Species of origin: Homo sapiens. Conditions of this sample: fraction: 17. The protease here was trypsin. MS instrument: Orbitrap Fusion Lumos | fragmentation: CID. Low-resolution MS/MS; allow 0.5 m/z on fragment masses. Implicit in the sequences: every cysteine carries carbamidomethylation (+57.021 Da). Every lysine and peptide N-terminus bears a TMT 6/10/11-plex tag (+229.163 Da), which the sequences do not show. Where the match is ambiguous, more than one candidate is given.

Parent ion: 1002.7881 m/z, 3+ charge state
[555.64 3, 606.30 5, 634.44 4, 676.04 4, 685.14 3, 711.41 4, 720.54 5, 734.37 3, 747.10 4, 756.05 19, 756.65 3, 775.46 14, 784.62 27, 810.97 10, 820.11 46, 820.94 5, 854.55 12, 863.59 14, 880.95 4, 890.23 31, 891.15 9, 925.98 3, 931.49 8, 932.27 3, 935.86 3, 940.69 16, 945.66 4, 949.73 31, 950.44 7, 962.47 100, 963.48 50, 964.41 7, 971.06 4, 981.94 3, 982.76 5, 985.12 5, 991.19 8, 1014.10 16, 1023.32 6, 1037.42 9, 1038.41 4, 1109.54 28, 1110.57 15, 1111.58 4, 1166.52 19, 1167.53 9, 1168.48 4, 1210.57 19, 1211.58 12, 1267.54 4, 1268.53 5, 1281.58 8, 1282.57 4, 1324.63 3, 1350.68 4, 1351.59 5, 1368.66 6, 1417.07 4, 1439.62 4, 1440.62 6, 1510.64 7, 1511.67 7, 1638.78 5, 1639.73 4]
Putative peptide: MADDLDFETGDAGASATFPMQCSALR
Confidence: confident, 99%
Modified residues: only the fixed ones; Elemental formula: C123[13C]4H197N32[15N]O45S3; Theoretical neutral mass: 3005.3408 Da; Error: +0.6 ppm; Intensity explained: 77%; Order not fixed by the main ion series: M1-F7, D11-A12, G13-A14, P19-M20, C22-R26
Fragment assignments: 606.30 -> y5+ | 734.37 -> y6+ | 962.47 -> y8+ | 1109.54 -> y9+ | 1210.57 -> y10+ | 1281.58 -> y11+ | 1368.66 -> y12+ | 1037.42 -> b7+ | 1166.52 -> b8+ | 1267.54 -> b9+ | 1324.63 -> b10+ | 1510.64 -> b12+ | 756.05 -> b12++ | 1638.78 -> b14+ | 820.11 -> b14++ | 863.59 -> b15++ | 949.73 -> b17++ | 1350.68 -> y12-H2O+ | 810.97 -> b14-H2O++ | 854.55 -> b15-H2O++ | 940.69 -> b17-H2O++ | 1014.10 -> b18-H2O++ | 784.62 -> y15++ or b13++ | 890.23 -> b16-H2O++ or b6+ | 963.48 -> y8+ iso1 | 1038.41 -> b7+ iso1 | 1110.57 -> y9+ iso1 | 1167.53 -> b8+ iso1 | 1211.58 -> y10+ iso1 | 1282.57 -> y11+ iso1 | 1511.67 -> b12+ iso1 | 1639.73 -> b14+ iso1